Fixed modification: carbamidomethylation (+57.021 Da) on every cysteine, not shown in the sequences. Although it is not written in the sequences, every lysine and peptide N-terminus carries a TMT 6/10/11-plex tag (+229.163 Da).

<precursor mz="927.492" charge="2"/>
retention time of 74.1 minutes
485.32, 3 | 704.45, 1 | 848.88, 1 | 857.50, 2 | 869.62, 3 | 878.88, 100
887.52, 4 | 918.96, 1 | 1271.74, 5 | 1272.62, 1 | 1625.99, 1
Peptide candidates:
* EGS[Phospho]PLKEESLAR (60%)
Measured neutral mass: 1852.969 Da
Peaks accounted for: 485.32: b3-H3PO4; 704.45: y6; 878.88: prec-H3PO4++; 1271.74: y9; 1272.62: y9 isotope

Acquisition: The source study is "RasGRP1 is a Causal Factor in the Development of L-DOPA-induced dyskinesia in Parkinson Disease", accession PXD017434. The sample was prepared from Mus musculus. The study asks how striatal RasGRP1 contributes to L-DOPA-induced dyskinesia in a 6-hydroxydopamine lesioned mouse model of Parkinson disease. Striatum from wild type and RasGRP1 knockout mice treated with L-DOPA was analysed by TMT-labelled phosphoproteomics, with both genotypes multiplexed in each plex. Recorded for this sample: material: striatum; treatment: L-DOPA; extract: phosphopeptide enrichment (Fe-NTA). The sample was digested using trypsin. Spectra from Orbitrap Fusion, fragmentation method CID. Fragment m/z values are accurate only to about 0.5.